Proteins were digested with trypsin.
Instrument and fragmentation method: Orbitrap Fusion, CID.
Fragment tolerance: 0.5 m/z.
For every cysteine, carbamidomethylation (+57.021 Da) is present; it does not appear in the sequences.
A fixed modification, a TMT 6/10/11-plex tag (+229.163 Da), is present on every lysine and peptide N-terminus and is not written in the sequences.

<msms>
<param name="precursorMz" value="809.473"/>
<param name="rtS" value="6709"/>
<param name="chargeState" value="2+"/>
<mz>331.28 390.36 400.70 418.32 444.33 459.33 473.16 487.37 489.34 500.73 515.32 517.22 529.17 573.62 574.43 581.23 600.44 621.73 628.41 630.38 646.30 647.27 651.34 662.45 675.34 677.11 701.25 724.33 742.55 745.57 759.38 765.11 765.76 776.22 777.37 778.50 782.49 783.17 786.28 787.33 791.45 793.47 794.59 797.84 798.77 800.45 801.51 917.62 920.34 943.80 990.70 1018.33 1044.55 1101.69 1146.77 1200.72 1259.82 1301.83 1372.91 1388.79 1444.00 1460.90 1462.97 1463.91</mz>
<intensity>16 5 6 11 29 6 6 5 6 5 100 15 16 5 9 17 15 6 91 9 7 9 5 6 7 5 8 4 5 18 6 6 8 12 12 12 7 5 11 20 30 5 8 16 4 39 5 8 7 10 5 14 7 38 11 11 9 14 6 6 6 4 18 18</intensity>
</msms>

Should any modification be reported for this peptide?
Negative.

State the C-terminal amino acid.
Arginine (R)

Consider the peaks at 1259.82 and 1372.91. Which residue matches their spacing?
Gap of 113.09 observed, consistent with residue mass 113.08 for leucine or isoleucine (L/I).

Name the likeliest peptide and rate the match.
STVGTEITGALLAR
ID confidence: 0.99

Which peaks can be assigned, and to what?
800.45 [precursor-18^2+], 1101.69 [y11], 600.44 [y6], 1301.83 [y13], 1200.72 [y12], 418.32 [b2], 1146.77 [b10], 943.80 [y9], 1259.82 [b11], 574.43 [b4], 917.62 [b7], 675.34 [b5], 1044.55 [y10], 489.34 [a3], 1444.00 [b13], 1372.91 [b12], 390.36 [a2], 651.34 [y13^2+], 990.70 [a8]

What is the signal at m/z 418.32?
The peak at m/z 418.32 belongs to b2, i.e. the first 2 residues (ST), charge 1+.

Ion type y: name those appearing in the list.
y6, y9, y10, y11, y12 and y13.